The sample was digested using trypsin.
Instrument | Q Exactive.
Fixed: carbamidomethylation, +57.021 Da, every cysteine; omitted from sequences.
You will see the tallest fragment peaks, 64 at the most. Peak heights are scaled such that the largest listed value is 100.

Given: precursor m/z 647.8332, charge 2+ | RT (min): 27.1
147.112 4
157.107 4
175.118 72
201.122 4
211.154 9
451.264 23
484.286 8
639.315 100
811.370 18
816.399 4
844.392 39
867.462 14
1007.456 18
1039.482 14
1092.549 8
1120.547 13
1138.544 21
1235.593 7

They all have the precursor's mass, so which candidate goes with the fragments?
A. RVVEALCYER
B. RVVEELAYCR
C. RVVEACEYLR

C; RVVEACEYLR.

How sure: confident
Fragment assignments: 175.118: y1 +R; 451.264: y3 +YL; 811.370: y6 +ACE; 1039.482: y8 +VE; 1138.544: y9 +V; 484.286: b4; 844.392: b7 +ACE; 1007.456: b8 +Y; 1120.547: b9 +L; 157.107: y1-H2O; 816.399: a7; 1092.549: a9; 639.315: p-NH3++